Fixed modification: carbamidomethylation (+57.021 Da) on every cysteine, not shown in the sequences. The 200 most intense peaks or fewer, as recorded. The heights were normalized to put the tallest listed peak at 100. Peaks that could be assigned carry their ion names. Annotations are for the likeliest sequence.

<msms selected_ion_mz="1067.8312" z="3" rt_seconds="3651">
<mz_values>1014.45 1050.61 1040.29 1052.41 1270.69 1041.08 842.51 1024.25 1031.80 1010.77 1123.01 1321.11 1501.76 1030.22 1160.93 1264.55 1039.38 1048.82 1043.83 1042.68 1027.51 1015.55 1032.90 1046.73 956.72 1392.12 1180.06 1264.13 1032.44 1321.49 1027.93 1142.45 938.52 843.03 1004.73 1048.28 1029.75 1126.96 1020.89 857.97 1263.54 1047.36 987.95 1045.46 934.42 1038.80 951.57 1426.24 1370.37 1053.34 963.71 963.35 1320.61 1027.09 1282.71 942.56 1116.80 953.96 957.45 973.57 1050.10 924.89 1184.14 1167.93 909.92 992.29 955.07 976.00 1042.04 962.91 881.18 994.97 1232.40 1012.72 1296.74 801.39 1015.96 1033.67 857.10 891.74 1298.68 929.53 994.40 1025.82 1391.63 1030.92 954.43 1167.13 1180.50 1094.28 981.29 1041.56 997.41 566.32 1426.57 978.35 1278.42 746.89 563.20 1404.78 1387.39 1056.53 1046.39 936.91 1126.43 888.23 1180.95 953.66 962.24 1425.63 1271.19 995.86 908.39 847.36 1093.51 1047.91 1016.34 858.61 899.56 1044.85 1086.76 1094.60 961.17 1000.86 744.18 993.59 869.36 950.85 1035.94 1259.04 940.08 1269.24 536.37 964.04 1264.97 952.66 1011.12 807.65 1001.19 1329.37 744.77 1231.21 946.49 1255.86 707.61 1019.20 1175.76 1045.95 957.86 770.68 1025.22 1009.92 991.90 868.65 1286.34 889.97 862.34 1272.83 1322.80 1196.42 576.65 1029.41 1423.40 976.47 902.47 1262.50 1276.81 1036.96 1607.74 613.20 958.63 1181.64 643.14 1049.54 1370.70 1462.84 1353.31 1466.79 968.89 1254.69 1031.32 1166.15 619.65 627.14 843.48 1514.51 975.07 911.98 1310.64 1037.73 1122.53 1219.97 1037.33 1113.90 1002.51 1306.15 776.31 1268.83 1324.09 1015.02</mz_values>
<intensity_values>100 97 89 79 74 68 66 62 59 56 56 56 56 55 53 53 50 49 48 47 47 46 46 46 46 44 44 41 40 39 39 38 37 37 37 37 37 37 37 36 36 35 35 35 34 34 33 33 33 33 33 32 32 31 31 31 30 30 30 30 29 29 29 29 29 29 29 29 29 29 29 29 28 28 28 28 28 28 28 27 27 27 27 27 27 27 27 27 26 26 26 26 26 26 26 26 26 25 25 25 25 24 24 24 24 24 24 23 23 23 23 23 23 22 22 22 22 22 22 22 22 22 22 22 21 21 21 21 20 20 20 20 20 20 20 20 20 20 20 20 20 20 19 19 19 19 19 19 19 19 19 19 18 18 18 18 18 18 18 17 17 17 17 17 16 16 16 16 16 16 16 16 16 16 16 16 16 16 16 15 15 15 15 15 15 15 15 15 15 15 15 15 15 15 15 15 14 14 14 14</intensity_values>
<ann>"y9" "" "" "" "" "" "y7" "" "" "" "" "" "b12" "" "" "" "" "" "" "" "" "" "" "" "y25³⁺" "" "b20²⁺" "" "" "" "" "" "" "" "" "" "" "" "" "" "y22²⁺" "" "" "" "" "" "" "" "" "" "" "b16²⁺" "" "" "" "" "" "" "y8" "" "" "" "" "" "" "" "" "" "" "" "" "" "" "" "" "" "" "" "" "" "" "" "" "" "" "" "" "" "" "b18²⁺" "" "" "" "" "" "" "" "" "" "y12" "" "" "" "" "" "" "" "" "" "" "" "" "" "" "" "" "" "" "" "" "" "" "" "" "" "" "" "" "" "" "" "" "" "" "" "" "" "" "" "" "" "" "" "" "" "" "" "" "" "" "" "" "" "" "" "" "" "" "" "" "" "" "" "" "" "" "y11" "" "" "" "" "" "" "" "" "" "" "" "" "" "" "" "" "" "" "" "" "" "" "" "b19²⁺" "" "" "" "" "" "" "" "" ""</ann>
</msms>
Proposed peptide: FWEVICDEHGIDHTGQYVGDSPLQLER at M+1
Confidence in the match: weak, 40%
Competing matches: FWEVICDEHGIDHTGQ[Deamidated]YVGDSPLQLER (very weak, 30%); something unlisted (very weak, 30%)
Deamidation and a 13C precursor both add about 1 Da.
Neutral mass: 3200.472 Da (M+1 peak)

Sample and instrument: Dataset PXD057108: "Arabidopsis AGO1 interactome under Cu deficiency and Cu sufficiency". Source organism: Arabidopsis thaliana. Recorded for this sample: strain: Col-0; material: seedlings; time: 12 days growth; extract: Strep-Tactin affinity purification of TST-AGO1 complexes. Proteolytic enzyme: trypsin. Fragmentation: CID; instrument: Orbitrap Fusion. Fragments were measured at unit resolution, so match them within 0.5 m/z.